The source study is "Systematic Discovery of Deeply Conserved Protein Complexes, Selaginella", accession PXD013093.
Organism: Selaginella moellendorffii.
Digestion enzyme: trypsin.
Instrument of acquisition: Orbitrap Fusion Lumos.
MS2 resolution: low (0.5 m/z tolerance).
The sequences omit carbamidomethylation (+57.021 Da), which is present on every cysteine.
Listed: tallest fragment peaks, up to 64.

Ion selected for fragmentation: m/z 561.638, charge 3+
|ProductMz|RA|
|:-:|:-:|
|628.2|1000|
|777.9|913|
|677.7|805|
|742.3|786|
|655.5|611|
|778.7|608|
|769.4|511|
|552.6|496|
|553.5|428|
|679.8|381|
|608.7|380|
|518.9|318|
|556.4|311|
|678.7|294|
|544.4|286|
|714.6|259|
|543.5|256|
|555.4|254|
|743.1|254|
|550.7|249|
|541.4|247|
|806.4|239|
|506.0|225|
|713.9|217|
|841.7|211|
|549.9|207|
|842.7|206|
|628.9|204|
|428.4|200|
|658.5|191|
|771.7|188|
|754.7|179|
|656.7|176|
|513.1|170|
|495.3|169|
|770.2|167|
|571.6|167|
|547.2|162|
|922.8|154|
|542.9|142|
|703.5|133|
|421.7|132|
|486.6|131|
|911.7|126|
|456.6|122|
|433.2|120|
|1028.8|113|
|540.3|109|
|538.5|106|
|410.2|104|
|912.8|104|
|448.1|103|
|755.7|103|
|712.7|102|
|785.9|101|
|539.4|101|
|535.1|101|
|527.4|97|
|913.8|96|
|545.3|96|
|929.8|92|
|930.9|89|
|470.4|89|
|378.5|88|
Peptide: KQWSGAIASVVGNTHK
Confidence: almost certain
Mods: none
Molecular formula: C74H119N23O22
Calculated monoisotopic mass: 1681.8900 Da
Intensity explained: 19%
Stretches of unproven order: Q2-A6, G12-K16
Peak annotations: 556.4 (y5), 655.5 (y6), 754.7 (y7), 841.7 (y8), 777.9 (y15(2+)), 658.5 (b6), 771.7 (b7), 421.7 (y8(2+) or b8(2+)), 656.7 (y6+i), 755.7 (y7+i)